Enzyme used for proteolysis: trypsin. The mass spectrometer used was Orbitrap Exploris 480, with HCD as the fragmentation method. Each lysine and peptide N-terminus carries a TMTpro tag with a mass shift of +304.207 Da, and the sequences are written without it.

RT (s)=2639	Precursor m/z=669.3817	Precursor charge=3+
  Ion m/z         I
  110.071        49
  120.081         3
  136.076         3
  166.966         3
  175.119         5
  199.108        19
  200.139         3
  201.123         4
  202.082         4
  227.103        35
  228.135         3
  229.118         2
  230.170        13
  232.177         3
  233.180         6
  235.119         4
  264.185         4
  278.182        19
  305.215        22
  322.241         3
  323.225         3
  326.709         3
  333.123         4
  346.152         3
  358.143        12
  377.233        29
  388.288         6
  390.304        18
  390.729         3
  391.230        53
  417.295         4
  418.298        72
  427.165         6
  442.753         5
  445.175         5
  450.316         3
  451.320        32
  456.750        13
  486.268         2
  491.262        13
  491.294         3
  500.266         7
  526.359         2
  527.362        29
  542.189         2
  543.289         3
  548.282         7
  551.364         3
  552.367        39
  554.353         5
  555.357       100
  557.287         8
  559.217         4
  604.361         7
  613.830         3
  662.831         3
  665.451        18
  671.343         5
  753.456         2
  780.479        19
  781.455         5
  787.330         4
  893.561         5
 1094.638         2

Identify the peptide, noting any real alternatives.
LHPEMSNLDLTK
ID confidence: almost certain

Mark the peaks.
110.071 [H immonium] | 199.108 [PE-CO internal] | 200.139 [NL-CO internal] | 201.123 [LD-CO internal] | 202.082 [SN internal] | 227.103 [PE internal] | 228.135 [NL internal] | 229.118 [LD internal] | 235.119 [HP internal] | 278.182 [b2^2+] | 305.215 [intact tag] | 326.709 [b3^2+] | 333.123 [MSN internal] | 358.143 [PEM internal] | 390.304 [a1] | 391.230 [b4^2+] | 418.298 [b1] | 445.175 [PEMS internal] | 451.320 [y1] | 456.750 [b5^2+] | 491.262 [b6-H2O^2+] | 500.266 [b6^2+] | 527.362 [a2] | 548.282 [b7-H2O^2+] | 552.367 [y2] | 555.357 [b2] | 557.287 [b7^2+] | 559.217 [PEMSN internal] | 613.830 [b8^2+] | 662.831 [b9-NH3^2+] | 665.451 [y3] | 671.343 [b9^2+] | 753.456 [a4] | 780.479 [y4] | 781.455 [b4] | 893.561 [y5] | 1094.638 [y7]

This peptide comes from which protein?
Nucleolar transcription factor 1 (UBTF, P17480), residues 133 to 144.

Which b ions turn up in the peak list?
b1, b2, b3, b4, b5, b6, b7, b8 and b9.